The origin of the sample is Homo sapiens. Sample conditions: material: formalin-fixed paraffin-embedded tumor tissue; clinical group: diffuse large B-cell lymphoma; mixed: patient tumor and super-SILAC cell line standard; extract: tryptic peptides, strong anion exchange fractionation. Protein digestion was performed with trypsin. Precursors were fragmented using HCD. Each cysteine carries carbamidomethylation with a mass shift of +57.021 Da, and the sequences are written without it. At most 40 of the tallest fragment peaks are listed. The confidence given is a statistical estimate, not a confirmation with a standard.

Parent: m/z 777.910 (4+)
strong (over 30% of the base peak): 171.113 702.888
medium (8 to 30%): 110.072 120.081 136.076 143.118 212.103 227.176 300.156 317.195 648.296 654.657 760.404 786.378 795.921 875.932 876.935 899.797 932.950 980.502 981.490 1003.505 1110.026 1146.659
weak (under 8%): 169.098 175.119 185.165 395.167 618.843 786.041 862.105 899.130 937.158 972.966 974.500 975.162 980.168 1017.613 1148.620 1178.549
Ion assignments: 175.119 y1 +R, 317.195 y3 +AA, 618.843 y11^2, 702.888 y13^2 +PA, 760.404 y14^2 +D, 795.921 y15^2 +A, 875.932 y16^2 +C, 932.950 y17^2 +N, 981.490 y18^2 +P, 654.657 y18^3, 1110.026 y21^2 +GAE, 1178.549 y22^2 +H, 786.041 y22^3, 899.130 y25^3 +LLL, 1003.505 y28^3 +AEL, 171.113 b2 +VA, 300.156 b3 +E, 1017.613 b10, 1146.659 b11 +E, 972.966 y18-NH3^2, 143.118 a2, 169.098 int(PA), 212.103 int(PN), 227.176 int(LL), 395.167 int(HGAE), 110.072 immonium H, 786.378 y22^3+i
Candidates, best first:
  VAELLLLHGAEPNCADPATLTRPVHDAAR with an M+1 precursor - 90%
Mods: only the fixed ones; Elemental formula: C134H219N41O42S; Calculated mass: 3106.5982 Da; Backbone bonds with an ion: 16 of 28; Neutral mass: 3107.611 Da (M+1 peak); Stretches of unproven order: G9-A10, P17-A18, T19-D26